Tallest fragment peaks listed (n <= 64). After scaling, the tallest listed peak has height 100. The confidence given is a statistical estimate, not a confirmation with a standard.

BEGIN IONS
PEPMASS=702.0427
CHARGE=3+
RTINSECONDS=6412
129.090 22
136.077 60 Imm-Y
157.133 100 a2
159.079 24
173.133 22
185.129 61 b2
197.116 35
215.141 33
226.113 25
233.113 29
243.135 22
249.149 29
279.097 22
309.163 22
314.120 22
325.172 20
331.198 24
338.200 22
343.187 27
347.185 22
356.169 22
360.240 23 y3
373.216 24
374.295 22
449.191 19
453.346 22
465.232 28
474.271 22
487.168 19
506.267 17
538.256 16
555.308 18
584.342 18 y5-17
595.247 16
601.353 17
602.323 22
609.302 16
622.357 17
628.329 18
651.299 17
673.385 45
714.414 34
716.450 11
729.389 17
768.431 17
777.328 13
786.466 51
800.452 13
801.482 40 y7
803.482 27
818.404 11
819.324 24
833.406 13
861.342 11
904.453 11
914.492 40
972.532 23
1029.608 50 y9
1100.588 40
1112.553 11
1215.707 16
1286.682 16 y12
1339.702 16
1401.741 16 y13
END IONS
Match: AIELLYDADADLSLIQGRK (prob. 0.90)
Molecular formula: C93H154N24O31; Mass error: -7.1 ppm; Cleavages seen: 6 of 18; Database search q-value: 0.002; Source protein: Ketol-acid reductoisomerase (NADP(+)) (ilvC, Q57179); Residues: 2-20; Precursor neutral mass: 2103.106 Da

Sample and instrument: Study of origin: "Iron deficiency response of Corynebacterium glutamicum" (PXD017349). The sample was sourced from Corynebacterium glutamicum ATCC 13032. Sample details: strain: ATCC 13032; genotype: wild type; material: cells; medium: glucose minimal medium; time: late exponential phase; treatment: regular iron; dose: 36 µM iron. Digestion: trypsin. For these measurements the instrument was TripleTOF 6600.